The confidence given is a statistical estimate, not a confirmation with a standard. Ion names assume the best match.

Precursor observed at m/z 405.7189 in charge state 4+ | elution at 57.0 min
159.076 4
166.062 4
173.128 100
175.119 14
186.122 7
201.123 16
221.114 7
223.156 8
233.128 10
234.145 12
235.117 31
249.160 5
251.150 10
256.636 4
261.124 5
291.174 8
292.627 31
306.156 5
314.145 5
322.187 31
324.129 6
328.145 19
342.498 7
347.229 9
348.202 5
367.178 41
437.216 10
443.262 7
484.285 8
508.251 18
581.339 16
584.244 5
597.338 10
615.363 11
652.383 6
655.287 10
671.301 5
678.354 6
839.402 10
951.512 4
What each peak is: 234.145 -> y2, 347.229 -> y3, 484.285 -> y4, 581.339 -> y5, 291.174 -> y5^2, 652.383 -> y6, 951.512 -> y9, 201.123 -> b2, 173.128 -> a2, 306.156 -> int. APH, 324.129 -> int. AHD, 348.202 -> int. PHI, 437.216 -> int. HDAL, 584.244 -> int. PYAHD, 655.287 -> int. PYAHDA
Potential peptides:
1. SLPYAHDALAPHISK - confident
Mods: none | Chemical formula: C74H114N20O21 | Monoisotopic mass: 1618.8467 Da | Backbone bonds with an ion: 7 of 14 | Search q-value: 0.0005 | Protein: Superoxide dismutase (sodB, Q1LR01) | Location: 7-21 | Organism: Cupriavidus metallidurans | Specificity: one end was not made by the enzyme | Stretches of unproven order: S1-L2, P3-H6, D7-L9, S14-K15

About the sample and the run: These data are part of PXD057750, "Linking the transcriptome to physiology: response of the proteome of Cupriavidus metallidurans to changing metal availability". The sample analysed here came from Cupriavidus metallidurans CH34. Experimental condition: medium: Tris-buffered mineral salt medium with sodium gluconate. Digestion of the proteins employed trypsin. Recorded with HCD fragmentation (instrument: Orbitrap Exploris 480).